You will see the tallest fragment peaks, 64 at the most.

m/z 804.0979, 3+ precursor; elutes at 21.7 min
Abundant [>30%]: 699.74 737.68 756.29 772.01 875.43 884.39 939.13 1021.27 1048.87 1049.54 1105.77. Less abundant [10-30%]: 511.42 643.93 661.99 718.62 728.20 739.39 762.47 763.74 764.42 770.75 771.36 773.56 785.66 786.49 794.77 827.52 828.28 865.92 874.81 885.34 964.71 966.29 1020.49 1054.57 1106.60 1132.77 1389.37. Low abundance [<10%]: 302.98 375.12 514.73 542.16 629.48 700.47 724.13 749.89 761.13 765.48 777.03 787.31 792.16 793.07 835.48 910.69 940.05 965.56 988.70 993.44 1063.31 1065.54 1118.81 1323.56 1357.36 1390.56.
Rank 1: TVIGYGAPKAGTSSVHGAPIGADGVK
Certainty: 99%
PTMs: none | Molecular formula: C106H172N30O34 | Monoisotopic mass: 2409.2652 Da | Precursor error: +2.8 ppm | Bond coverage: 13 of 25 | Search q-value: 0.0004 | Protein match: Transketolase (C8U37_11147, A0A2T5IJH5) | Protein's organism: Trichococcus patagoniensis | Observed mass: 2409.272 Da
Annotation:
y3	302.98
y8	756.29
y9	827.52
y10	884.39
y11	1021.27
y11²⁺	511.42
y17²⁺	762.47
y19²⁺	875.43
y20²⁺	910.69
y21²⁺	939.13
y22²⁺	1020.49
y23²⁺	1048.87
y23³⁺	699.74
y24²⁺	1105.77
y24³⁺	737.68
b16²⁺	763.74
b17²⁺	792.16
b18²⁺	828.28
b23²⁺	1054.57
b25²⁺	1132.77
y19-H2O²⁺	865.92
y10 isotope	885.34

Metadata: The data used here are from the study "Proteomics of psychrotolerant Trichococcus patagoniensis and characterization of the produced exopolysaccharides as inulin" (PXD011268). Material from Trichococcus patagoniensis was analysed. Sample details: strain: DSM 18806T; material: cells; treatment: growth at 0 °C; extract: French press lysate, in-gel tryptic digest; fraction: gel slice b. Digest: trypsin. Tandem mass spectra were obtained on LTQ Orbitrap by means of CID fragmentation. Fragment masses are of low resolution, good to about 0.5 m/z.